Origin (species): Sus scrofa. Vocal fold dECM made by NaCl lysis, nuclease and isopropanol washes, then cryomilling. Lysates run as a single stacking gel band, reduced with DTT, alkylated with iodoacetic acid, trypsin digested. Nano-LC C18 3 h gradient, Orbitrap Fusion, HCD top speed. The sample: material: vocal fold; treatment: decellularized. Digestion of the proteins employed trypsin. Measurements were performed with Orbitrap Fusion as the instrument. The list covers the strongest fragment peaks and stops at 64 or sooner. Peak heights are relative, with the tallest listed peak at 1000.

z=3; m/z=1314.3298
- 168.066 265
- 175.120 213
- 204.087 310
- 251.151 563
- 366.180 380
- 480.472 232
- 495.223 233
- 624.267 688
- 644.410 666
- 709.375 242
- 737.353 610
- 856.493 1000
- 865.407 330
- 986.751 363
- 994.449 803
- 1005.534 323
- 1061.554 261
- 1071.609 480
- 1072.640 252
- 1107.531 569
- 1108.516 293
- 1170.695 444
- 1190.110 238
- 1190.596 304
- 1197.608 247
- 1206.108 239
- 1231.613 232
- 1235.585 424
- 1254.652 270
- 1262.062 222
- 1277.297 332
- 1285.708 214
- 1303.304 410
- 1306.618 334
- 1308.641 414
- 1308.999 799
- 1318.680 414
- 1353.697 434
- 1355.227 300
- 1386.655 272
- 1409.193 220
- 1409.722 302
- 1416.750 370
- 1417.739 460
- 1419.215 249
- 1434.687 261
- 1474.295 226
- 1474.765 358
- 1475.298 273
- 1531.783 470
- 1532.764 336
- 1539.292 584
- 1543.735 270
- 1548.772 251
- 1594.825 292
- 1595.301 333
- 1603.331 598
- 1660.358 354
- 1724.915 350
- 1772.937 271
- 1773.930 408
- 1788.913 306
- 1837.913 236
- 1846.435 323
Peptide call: LHDEEIQELQAQIQEQHVQIDMDVSKPDLTAALR, 99%
Modified residues: none; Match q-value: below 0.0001; Observed mass: 3939.968 Da
Peaks accounted for:
- 168.066 265 = none
- 175.120 213 = y1
- 204.087 310 = none
- 251.151 563 = b2
- 366.180 380 = b3
- 480.472 232 = none
- 495.223 233 = b4
- 624.267 688 = b5
- 644.410 666 = y6
- 709.375 242 = none
- 737.353 610 = b6
- 856.493 1000 = y8
- 865.407 330 = b7
- 986.751 363 = none
- 994.449 803 = b8
- 1005.534 323 = none
- 1061.554 261 = none
- 1071.609 480 = y10
- 1072.640 252 = none
- 1107.531 569 = b9
- 1108.516 293 = none
- 1170.695 444 = y11
- 1190.110 238 = none
- 1190.596 304 = none
- 1197.608 247 = y21^2+
- 1206.108 239 = none
- 1231.613 232 = none
- 1235.585 424 = b10
- 1254.652 270 = none
- 1262.062 222 = none
- 1277.297 332 = none
- 1285.708 214 = y12
- 1303.304 410 = none
- 1306.618 334 = b11
- 1308.641 414 = precursor-NH3^3+
- 1308.999 799 = none
- 1318.680 414 = none
- 1353.697 434 = y24^2+
- 1355.227 300 = none
- 1386.655 272 = none
- 1409.193 220 = y25-NH3^2+
- 1409.722 302 = none
- 1416.750 370 = y13
- 1417.739 460 = y25^2+
- 1419.215 249 = none
- 1434.687 261 = b12
- 1474.295 226 = y26^2+
- 1474.765 358 = none
- 1475.298 273 = none
- 1531.783 470 = y14
- 1532.764 336 = none
- 1539.292 584 = none
- 1543.735 270 = none
- 1548.772 251 = none
- 1594.825 292 = none
- 1595.301 333 = none
- 1603.331 598 = none
- 1660.358 354 = none
- 1724.915 350 = none
- 1772.937 271 = y16
- 1773.930 408 = y16 isotope
- 1788.913 306 = none
- 1837.913 236 = none
- 1846.435 323 = none